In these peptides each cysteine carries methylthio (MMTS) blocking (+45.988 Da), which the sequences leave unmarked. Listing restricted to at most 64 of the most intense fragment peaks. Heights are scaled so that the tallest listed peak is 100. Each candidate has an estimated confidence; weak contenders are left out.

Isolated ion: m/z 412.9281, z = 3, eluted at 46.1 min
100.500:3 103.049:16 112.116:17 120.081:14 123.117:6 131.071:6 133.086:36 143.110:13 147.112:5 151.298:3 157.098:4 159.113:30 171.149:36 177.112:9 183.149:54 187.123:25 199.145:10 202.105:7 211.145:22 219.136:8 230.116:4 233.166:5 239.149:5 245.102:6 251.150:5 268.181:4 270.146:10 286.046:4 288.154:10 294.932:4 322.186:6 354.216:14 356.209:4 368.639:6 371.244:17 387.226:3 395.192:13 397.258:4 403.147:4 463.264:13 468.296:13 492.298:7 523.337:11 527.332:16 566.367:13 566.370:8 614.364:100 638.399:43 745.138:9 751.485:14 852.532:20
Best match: VVSVTIGLAHLK [99%]
Modified residues: none | Chemical formula: C57H101N15O15 | Theoretical neutral mass: 1235.7602 Da | Precursor error: +1.9 ppm | Share of listed intensity explained: 24% | Protein: Lectin-like protein At1g53070 (At1g53070, Q9LNN2) | Position in protein: 216-227 | Protein's organism: Arabidopsis thaliana | Measured neutral mass: 1235.762 Da | Order taken from the database: S3-V4, G7-L8, H10-L11
Identified fragments: 147.112: y_1, 397.258: y_3, 468.296: y_4, 638.399: y_6, 751.485: y_7, 852.532: y_8, 199.145: b_2, 171.149: a_2, 270.146: internal SVT-H2O, 288.154: internal SVT, 322.186: internal LAH, 387.226: internal VSVT

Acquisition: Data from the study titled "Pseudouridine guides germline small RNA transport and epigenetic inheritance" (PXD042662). The sample under study is from Arabidopsis thaliana. Digest: trypsin. Note that the instrument was Orbitrap Exploris 480.